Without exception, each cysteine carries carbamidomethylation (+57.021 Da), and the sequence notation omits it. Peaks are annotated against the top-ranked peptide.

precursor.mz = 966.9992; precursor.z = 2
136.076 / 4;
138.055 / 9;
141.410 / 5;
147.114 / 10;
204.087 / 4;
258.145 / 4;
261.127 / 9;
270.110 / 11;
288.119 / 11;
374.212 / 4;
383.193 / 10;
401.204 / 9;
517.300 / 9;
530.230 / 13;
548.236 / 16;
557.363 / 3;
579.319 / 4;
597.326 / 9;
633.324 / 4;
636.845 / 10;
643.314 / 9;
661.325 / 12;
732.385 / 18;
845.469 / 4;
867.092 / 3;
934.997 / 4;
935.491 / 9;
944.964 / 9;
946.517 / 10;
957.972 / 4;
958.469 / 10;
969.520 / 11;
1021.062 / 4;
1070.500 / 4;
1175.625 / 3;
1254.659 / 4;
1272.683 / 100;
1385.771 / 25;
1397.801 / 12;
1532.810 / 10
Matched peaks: {"y1+": 147.114, "y5+": 517.300, "y7+": 732.385, "y8+": 845.469, "y9+": 946.517, "y11+": 1175.625, "y12+": 1272.683, "y12++": 636.845, "y13+": 1385.771, "y14+": 1532.810, "b3+": 288.119, "b4+": 401.204, "b5+": 548.236, "b6+": 661.325, "y2-H2O+": 258.145, "y11-H2O++": 579.319, "y12-H2O+": 1254.659, "b3-H2O+": 270.110, "b4-H2O+": 383.193, "b5-H2O+": 530.230, "b6-CH4SO+": 597.326, "b6-H2O+": 643.314, "b10-H2O+": 1070.500, "a6+": 633.324, "precursor-CH4SO++": 934.997, "precursor-NH3++": 958.469, "internal-LM[Oxidation]": 261.127, "internal-LM[Oxidation]L": 374.212, "precursor-CH4SO++ iso1": 935.491}
Possible peptides:
* DATLM[Oxidation]LPTQTISQGAIEK	99%
Modifications: oxidation on M5
Chemical formula: C82H141N21O30S
Theoretical neutral mass: 1931.9874 Da
Precursor error: -1.8 ppm
Explained intensity: 84%
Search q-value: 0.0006
Protein: Carbamoyl-phosphate synthase [ammonia], mitochondrial (Cps1, Q8C196)
Termini: one end was not made by the enzyme

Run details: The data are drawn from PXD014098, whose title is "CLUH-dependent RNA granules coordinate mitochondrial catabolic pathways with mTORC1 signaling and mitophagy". The sample comes from Mus musculus. The sample: material: primary hepatocytes; genotype: liver-specific Cluh knockout. The protein sample was treated with trypsin for digestion. Fragmentation was carried out by HCD, with Q Exactive as the instrument.